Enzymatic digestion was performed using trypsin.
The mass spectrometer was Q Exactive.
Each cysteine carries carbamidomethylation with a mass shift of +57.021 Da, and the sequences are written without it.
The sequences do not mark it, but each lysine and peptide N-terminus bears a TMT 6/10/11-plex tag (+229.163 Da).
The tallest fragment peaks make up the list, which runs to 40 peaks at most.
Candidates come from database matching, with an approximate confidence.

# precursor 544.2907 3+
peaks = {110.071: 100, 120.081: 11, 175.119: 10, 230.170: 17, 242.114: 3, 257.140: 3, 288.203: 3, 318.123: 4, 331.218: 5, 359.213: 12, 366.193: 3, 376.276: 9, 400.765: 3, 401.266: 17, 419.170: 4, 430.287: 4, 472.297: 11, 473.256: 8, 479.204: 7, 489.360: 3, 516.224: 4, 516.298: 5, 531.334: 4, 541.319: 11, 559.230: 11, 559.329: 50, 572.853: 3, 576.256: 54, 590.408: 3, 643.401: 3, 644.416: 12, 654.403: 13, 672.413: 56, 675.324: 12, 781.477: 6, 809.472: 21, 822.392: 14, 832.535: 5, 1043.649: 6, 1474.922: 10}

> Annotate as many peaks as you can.
110.071 [immonium H], 672.413 [b4], 576.256 [y5], 559.329 [b3], 809.472 [b5], 230.170 [intact tag], 822.392 [y7], 654.403 [b4-18], 644.416 [a4], 359.213 [b1], 675.324 [y6], 559.230 [y5-17], 541.319 [b3-18], 472.297 [b2], 120.081 [immonium F], 175.119 [y1], 479.204 [y4], 781.477 [a5], 331.218 [a1], 318.123 [y2-17], 531.334 [a3], 242.114 [internal-PGS]

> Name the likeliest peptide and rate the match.
ELSIHFVPGSCR - 99%